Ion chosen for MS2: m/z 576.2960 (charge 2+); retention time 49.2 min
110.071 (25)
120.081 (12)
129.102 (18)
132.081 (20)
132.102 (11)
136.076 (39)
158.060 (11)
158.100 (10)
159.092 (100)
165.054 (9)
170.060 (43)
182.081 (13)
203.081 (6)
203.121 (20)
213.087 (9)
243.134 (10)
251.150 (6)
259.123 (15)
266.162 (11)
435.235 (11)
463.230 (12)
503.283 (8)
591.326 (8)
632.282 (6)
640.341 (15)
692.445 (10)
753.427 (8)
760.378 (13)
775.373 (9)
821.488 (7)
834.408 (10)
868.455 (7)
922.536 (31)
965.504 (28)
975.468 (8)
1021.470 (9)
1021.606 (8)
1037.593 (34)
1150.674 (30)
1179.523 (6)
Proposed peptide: WPDLHKNEL
Chance of being right: 0.99
PTMs: none | Elemental formula: C53H78N14O15 | Theoretical neutral mass: 1150.5771 Da | Bond coverage: 6 of 8 | Taxon: Homo sapiens | Stretches of unproven order: K6-E8
Peak identities: y1 (132.102), y4 (503.283), y5 (640.341), y6 (753.427), y7 (868.455), y8 (965.504), y2-18 (243.134), b6-17 (760.378), int. PDLH (463.230), int. PDLHK (591.326), Imm-H (110.071), Imm-W (159.092)
Looks chimeric with: MVTEIRLKY [z=2] - y1 (182.081), y5 (692.445), y6 (821.488), y7 (922.536), y8 (1021.606)

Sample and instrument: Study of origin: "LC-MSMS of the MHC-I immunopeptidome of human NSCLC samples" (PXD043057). Derived from Homo sapiens. Proteogenomic study of the MHC class I immunopeptidome of primary non-small cell lung cancer tumors, using sample-specific RNA-seq databases to identify MHC I-associated peptides and classify them as mutated or unmutated tumor antigens. All runs are tumor samples from individual patients, some injected twice, with no treatment or control groups. Recorded for this sample: material: lung tumor tissue; clinical group: non-small cell lung carcinoma; extract: MHC class I immunoprecipitation (W6/32), eluted peptides. The peptides were not produced by a protease digestion step. The mass spectrometer was orbitrap.